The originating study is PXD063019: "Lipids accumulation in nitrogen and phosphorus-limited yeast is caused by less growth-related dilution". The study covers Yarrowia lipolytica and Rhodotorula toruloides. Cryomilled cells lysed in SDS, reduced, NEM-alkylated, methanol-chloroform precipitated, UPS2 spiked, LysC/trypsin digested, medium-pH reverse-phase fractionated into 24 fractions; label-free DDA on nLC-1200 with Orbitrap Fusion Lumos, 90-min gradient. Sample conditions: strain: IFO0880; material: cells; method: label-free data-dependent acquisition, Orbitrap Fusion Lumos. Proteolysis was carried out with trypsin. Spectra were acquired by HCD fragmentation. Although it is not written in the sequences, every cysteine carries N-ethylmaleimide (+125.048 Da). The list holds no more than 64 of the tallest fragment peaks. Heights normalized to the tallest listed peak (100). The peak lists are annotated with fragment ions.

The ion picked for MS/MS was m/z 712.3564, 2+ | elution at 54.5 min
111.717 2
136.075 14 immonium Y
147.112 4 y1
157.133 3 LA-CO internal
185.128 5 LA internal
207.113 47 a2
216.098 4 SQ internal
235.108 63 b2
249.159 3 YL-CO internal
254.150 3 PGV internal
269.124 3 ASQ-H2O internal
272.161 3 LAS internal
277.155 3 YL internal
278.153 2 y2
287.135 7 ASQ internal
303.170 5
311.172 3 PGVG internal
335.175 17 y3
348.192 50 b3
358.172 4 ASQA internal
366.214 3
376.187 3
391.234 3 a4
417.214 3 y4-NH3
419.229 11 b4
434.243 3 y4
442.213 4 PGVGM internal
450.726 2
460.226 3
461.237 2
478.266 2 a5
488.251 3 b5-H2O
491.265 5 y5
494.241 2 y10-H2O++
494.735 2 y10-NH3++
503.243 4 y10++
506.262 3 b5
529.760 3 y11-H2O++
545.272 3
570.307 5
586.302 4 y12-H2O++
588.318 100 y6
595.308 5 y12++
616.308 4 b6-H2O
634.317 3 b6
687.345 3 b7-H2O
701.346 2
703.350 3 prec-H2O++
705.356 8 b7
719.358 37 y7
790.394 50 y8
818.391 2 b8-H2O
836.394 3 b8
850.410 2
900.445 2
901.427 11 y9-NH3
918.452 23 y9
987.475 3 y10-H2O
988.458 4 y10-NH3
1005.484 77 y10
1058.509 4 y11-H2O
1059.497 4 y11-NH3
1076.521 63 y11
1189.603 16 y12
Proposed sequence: AYLASQAMPGVGMK (very high)
Modifications: none | Chemical formula: C62H102N16O18S2 | Precursor mass error: -1.2 ppm | Matched intensity: 96% | Bond coverage: 12 of 13